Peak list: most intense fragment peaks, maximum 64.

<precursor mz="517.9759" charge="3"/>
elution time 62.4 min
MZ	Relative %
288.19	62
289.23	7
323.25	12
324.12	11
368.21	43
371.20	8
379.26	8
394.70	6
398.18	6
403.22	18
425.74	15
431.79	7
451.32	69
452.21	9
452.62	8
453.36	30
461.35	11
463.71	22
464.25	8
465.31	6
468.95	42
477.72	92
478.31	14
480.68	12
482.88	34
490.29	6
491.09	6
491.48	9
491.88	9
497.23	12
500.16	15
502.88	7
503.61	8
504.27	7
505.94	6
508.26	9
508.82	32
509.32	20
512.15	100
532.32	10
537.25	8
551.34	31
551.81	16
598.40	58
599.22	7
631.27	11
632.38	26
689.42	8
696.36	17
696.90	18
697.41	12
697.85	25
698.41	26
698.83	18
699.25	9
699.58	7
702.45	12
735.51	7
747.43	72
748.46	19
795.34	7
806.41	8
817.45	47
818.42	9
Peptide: [TMTpro]-NLVADHFK[TMTpro]
How sure: 99%
Could also be: none
Formula: C59[13C]14H116N14[15N]4O18 | Calculated monoisotopic mass: 1550.9066 Da | Error: -0.5 ppm | Explained intensity: 42% | Backbone bonds with an ion: 6 of 7 | Observed mass: 1550.906 Da
Annotated peaks: p-H2O 3+ 512.15 | b6 2+ 477.72 | y1 451.32 | y2 598.40 | b5 817.45 | b6-H2O 2+ 468.95 | b7 2+ 551.34 | y4 2+ 425.74 | b4 702.45 | y5 2+ 461.35 | b3 631.27 | b2 532.32 | y1 13C 452.21 | b5 13C 818.42 | a2 504.27 | y2 13C 599.22 | y3 735.51

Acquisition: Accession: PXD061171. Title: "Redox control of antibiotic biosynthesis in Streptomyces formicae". Organism of origin: Streptomyces formicae. Sample conditions: material: whole-cell biomass; medium: SFM agar; time: 5 days growth. Proteolysis was carried out with trypsin. Recorded with CID fragmentation (instrument: Orbitrap Eclipse). Fragments were measured at unit resolution, so match them within 0.5 m/z.